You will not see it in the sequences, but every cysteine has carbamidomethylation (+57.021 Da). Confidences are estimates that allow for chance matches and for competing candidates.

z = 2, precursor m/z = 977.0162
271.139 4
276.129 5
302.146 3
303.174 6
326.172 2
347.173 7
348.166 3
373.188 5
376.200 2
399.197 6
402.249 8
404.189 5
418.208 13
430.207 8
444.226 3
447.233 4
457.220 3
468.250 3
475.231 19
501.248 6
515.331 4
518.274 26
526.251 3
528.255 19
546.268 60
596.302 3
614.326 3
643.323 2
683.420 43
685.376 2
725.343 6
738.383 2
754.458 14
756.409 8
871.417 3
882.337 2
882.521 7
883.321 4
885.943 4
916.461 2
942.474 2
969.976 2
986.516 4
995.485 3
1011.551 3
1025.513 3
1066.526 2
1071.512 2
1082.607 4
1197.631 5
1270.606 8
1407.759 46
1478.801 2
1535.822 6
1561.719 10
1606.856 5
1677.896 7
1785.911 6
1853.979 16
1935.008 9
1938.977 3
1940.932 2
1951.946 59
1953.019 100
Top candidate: GFAAAGAPLDAEQAPALVQR - very strong
Modified residues: none
Formula: C86H137N25O27
Monoisotopic mass: 1952.0116 Da
Explained intensity: 70%
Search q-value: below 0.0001
Organism: Caulobacter vibrioides
Precursor neutral mass: 1952.018 Da
Fragment annotation: AAAG internal (271.14), b3 (276.13), y2 (303.17), PLD internal (326.17), b4 (347.17), y3 (402.25), b5 (418.21), a6 (447.23), b6-H2O (457.22), b6 (475.23), y4 (515.33), a7 (518.27), PLDAE internal (526.25), b7-H2O (528.26), b7 (546.27), b8 (643.32), y6 (683.42), b9-H2O (738.38), y7 (754.46), b9 (756.41), y8 (882.52), b11 (942.47), y9 (1011.55), b12 (1071.51), y10 (1082.61), y11 (1197.63), b14 (1270.61), y13 (1407.76), y14 (1478.80), y15 (1535.82), y16 (1606.86), y17 (1677.90), prec (1953.02)

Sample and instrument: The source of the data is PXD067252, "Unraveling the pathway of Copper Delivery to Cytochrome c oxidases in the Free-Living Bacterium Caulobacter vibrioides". Organism of origin: Caulobacter vibrioides NA1000. Conditions of this sample: strain: NA1000; material: whole cells. Proteins were proteolysed with trypsin. Mass spectrometer used: timsTOF Pro.